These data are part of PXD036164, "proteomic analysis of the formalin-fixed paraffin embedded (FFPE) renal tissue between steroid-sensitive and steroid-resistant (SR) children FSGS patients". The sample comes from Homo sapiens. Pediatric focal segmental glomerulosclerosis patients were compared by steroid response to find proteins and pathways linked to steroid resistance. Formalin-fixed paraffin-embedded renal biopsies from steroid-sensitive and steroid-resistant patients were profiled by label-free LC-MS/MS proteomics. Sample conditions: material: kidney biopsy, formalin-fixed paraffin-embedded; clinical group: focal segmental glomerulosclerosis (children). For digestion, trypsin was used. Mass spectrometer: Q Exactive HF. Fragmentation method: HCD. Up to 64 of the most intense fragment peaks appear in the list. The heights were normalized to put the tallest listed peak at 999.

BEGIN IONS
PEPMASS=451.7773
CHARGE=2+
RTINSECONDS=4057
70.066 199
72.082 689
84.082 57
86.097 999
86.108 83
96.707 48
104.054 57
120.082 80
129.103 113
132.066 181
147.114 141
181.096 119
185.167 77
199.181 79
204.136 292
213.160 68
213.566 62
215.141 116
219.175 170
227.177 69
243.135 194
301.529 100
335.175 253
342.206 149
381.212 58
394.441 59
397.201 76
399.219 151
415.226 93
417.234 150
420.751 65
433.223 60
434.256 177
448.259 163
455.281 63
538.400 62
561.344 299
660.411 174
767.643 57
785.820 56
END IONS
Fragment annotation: 147.11 -> y1 +K, 204.14 -> y2 +G, 335.18 -> y3 +M, 448.26 -> y4 +L, 561.34 -> y5 +L, 660.41 -> y6 +V, 243.14 -> b2 +(fo)-TL, 342.21 -> b3 +V, 455.28 -> b4 +L, 129.10 -> y1-H2O, 215.14 -> a2, 185.17 -> int(LV-CO), 199.18 -> int(LL-CO), 213.16 -> int(LV), 227.18 -> int(LL), 72.08 -> imm V, 84.08 -> imm K-NH3, 86.10 -> imm L/I, 104.05 -> imm M
Proposed peptides:
  (fo)-TLVLLMGK (fairly confident)
Modifications: formylation on the N-terminus | Cleavages seen: 6 of 7 | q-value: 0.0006 | Protein match: Profilin-1 (PFN1, P07737) | Taxon: Homo sapiens | Order taken from the database: T1-L2